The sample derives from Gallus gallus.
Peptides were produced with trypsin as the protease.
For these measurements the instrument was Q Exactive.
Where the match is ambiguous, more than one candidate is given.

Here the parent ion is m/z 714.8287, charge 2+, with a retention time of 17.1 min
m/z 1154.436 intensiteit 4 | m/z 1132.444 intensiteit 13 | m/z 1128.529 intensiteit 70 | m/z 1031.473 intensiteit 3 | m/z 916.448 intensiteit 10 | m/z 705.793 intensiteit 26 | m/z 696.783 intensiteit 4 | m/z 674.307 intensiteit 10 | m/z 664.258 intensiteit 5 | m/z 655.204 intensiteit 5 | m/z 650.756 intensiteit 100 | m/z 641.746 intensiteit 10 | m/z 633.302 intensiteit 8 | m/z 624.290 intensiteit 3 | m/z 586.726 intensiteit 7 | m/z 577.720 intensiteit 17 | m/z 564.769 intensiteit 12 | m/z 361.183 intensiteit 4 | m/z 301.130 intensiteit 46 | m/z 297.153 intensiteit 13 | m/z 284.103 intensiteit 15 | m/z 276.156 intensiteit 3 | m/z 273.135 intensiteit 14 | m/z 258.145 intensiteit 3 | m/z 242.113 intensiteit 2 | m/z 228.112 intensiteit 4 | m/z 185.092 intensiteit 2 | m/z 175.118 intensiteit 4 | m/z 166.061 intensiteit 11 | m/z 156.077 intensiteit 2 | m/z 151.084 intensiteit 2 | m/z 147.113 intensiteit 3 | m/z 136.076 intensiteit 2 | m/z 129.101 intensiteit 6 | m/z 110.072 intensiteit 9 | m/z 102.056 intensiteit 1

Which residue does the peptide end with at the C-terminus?
Arginine [R].

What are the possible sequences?
1. YHPDKNPSEGER (99%)

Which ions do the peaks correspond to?
ion	m/z
E immonium	102.06
H immonium	110.07
Y immonium	136.08
y1	175.12
internal PS	185.09
a2	273.14
b2	301.13
y3	361.18
y10++	564.77
y11-H2O++	624.29
y11++	633.30
y6	674.31
y8	916.45
y9	1031.47
y10	1128.53

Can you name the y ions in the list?
y1, y3, y6, y8, y9, y10 and y11.

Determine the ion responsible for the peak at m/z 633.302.
m/z 633.302, ion y11++, the last 11 residues (HPDKNPSEGER), charge 2+.

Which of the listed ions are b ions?
b2.

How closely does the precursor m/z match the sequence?
Theoretical m/z 714.8288; mass error -0.1 ppm.